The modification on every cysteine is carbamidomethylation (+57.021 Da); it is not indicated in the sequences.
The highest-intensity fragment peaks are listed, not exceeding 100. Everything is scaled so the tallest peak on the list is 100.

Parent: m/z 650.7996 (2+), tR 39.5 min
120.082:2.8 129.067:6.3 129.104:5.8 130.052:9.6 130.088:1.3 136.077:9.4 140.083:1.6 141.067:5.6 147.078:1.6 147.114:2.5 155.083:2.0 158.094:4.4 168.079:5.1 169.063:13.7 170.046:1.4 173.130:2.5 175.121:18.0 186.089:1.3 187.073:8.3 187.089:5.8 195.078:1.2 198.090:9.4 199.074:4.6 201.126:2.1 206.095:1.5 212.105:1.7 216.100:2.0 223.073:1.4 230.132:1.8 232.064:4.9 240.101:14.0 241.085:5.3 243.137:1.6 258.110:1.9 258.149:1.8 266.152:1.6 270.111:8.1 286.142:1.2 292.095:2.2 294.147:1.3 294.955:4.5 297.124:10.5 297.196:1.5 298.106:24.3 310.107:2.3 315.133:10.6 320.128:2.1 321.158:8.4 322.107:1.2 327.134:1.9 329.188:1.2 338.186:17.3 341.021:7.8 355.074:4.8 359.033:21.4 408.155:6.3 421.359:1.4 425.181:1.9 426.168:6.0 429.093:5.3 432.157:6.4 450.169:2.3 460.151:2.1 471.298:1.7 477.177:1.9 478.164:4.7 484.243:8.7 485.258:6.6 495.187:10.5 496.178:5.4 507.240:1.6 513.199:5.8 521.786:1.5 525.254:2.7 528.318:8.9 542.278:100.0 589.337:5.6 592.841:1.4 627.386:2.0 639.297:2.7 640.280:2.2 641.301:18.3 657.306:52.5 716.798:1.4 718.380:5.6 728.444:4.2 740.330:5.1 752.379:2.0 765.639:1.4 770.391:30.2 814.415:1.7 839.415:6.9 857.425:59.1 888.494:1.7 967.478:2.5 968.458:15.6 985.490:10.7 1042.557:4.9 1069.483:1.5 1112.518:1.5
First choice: QGEQSLDGFYR as its M+1 isotope
How sure: more likely than not, 70%
Close rivals: Q(deam)GEQSLDGFYR - less likely, 15%
From protein: F-box only protein 9 (FBXO9, Q9UK97)
Position in protein: 279-289
Neutral mass: 1299.585 Da (M+1 peak)
Peaks accounted for (best match): 120.082 imm. F | 136.077 imm. Y | 158.094 a2+ | 168.079 b2-H2O+ | 169.063 b2-NH3+ | 173.130 internal SL-CO | 175.121 y1+ | 186.089 b2+ | 187.073 internal GE | 198.090 internal QS-H2O | 201.126 internal SL | 216.100 internal QS | 240.101 internal EQ-H2O | 258.110 internal EQ | 286.142 internal LDG | 297.124 b3-H2O+ | 298.106 b3-NH3+ | 315.133 b3+ | 320.128 internal DGF | 321.158 y2-NH3+ | 329.188 internal QSL | 338.186 y2+ | 425.181 b4-H2O+ | 426.168 b4-NH3+ | 484.243 y8-H2O++ | 485.258 y3+ | 513.199 b5-NH3+ | 525.254 y4-NH3+ | 542.278 y4+ | 639.297 y5-H2O+ | 640.280 y5-NH3+ | 641.301 p-H2O++ | 657.306 y5+ | 740.330 b7-H2O+ | 752.379 y6-H2O+ | 770.391 y6+ | 839.415 y7-H2O+ | 857.425 y7+ | 967.478 y8-H2O+ | 968.458 y8-NH3+ | 985.490 y8+

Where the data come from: The sample originates from Homo sapiens. Cleaved with trypsin. Note that fragmentation was by HCD.